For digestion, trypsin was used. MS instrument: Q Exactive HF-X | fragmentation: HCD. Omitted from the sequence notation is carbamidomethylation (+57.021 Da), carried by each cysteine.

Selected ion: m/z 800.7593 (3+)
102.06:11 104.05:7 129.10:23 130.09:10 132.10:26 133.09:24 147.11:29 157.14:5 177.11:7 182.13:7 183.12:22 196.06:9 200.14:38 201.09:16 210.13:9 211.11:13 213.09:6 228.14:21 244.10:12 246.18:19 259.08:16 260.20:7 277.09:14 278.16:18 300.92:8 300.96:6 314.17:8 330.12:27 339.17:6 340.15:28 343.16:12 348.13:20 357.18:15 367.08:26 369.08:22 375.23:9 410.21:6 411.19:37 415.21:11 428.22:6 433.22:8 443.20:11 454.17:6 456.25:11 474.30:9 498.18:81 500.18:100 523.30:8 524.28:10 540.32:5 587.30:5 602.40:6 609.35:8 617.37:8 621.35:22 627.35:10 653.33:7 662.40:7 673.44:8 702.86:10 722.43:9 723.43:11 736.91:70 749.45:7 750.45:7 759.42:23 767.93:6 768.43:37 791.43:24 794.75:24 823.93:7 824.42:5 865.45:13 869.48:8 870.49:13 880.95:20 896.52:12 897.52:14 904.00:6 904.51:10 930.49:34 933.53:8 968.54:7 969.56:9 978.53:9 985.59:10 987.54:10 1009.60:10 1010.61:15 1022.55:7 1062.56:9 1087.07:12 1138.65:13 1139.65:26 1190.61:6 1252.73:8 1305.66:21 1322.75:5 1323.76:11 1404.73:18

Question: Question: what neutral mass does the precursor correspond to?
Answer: Multiplying (m/z − 1.00728) by 3 gives a neutral mass of 2399.256 Da.

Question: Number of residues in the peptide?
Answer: Residue count: 21.

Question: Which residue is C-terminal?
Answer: The residue is lysine (K).

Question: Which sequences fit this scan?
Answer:
1. QVEAIVNEIVDQEEMAKVEVK - very strong, 99%

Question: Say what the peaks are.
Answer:
200.14  a2
411.19  b4-NH3
930.49  y16 2+
147.11  y1
340.15  b3-NH3
794.75  prec-H2O 3+
129.10  y1-H2O
228.14  b2
1305.66  y11
880.95  y15 2+
246.18  y2
1404.73  y12
357.18  b3
211.11  b2-NH3
865.45  b8-H2O
343.16  int VNE
1087.07  y19 2+
102.06  imm(E)
130.09  y1-NH3
702.86  y12 2+
524.28  b5-NH3
210.13  b2-H2O
474.30  y4
978.53  b9-H2O
375.23  y3
1062.56  y9
523.30  b5-H2O
933.53  y8
314.17  int EAI
673.44  y6
1022.55  y18 2+
104.05  imm(M)
823.93  y14 2+
653.33  y11 2+
602.40  y5
428.22  b4
339.17  b3-H2O
410.21  b4-H2O
1190.61  y10
587.30  y10-NH3 2+

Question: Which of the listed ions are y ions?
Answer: y1, y2, y3, y4, y5, y6, y8, y9, y10, y11, y12, y14, y15, y16, y18 and y19.

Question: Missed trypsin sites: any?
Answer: Yes, 1: after K17.